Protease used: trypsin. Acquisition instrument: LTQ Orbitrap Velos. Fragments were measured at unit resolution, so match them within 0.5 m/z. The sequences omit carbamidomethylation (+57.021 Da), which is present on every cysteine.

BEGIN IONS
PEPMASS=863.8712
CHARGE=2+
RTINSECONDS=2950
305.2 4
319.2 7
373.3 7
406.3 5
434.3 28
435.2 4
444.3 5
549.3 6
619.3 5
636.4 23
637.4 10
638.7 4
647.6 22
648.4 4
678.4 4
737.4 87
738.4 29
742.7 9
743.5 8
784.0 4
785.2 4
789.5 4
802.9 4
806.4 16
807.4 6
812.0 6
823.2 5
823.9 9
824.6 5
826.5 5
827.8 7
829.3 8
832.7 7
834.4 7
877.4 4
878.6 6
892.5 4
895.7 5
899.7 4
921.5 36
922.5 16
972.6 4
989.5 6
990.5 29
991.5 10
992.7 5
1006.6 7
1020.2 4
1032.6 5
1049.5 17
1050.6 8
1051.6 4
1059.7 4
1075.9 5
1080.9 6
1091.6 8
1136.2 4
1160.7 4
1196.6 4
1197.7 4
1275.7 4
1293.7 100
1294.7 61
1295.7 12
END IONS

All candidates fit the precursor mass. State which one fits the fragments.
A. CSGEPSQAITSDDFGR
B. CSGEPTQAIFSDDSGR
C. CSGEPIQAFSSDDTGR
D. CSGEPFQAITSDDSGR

Candidate D: CSGEPFQAITSDDSGR.

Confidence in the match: very strong, 99%
Peak labels:
* 1293.7 = y12
* 737.4 = y7
* 1294.7 = y12 isotope
* 921.5 = y9
* 738.4 = y7 isotope
* 990.5 = b9
* 434.3 = b4 or y4
* 636.4 = y6
* 647.6 = y12++
* 1049.5 = y10
* 806.4 = b7
* 922.5 = y9 isotope
* 991.5 = b9 isotope
* 637.4 = y6 isotope
* 1050.6 = y10 isotope
* 1091.6 = b10
* 319.2 = y3
* 549.3 = y5
* 807.4 = b7 isotope
* 619.3 = y6-NH3
* 1032.6 = y10-NH3
* 678.4 = b6
* 972.6 = b9-H2O
* 877.4 = b8
* 789.5 = b7-NH3
* 784.0 = y15++
* 305.2 = b3
* 1196.6 = y11